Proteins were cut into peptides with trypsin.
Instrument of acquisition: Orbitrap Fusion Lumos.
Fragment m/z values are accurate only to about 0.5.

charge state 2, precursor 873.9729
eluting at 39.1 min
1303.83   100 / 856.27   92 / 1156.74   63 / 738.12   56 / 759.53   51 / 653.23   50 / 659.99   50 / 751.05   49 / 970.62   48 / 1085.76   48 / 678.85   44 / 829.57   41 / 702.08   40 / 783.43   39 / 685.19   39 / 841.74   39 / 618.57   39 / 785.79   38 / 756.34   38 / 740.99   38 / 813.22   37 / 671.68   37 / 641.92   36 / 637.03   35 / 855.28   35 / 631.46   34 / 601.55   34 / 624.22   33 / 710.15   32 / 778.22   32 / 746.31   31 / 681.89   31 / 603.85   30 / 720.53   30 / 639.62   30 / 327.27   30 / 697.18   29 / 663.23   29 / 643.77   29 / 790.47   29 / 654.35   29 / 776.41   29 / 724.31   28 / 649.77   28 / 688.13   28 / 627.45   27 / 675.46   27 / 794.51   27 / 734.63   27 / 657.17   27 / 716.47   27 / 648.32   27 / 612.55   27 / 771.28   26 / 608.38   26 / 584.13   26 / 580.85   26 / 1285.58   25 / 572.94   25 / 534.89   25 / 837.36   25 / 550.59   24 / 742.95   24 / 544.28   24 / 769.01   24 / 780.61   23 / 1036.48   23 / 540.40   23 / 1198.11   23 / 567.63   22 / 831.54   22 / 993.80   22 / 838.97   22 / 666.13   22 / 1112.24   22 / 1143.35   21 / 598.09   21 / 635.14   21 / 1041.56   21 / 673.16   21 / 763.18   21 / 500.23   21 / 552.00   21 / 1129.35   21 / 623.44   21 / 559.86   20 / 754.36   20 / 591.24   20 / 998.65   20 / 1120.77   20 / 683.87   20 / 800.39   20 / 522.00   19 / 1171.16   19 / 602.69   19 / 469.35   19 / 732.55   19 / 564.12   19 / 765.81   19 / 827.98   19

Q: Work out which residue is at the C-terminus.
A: Arginine, i.e. R.

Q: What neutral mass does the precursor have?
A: The value is 1745.931 Da, the product of (m/z − 1.00728) and 2.

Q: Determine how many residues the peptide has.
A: A total of 17 residues.

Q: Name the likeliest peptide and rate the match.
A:
1) TGVSVFADEGLNALVVR (confident)

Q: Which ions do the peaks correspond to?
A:
y6	671.68
y8	841.74
y9	970.62
y10	1085.76
y11	1156.74
y12	1303.83
y13(2+)	702.08
b4-H2O	327.27

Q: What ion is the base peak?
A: At m/z 1303.83: y12, corresponding to the last 12 residues (FADEGLNALVVR), charge 1+.

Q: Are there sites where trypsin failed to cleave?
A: Count: 0.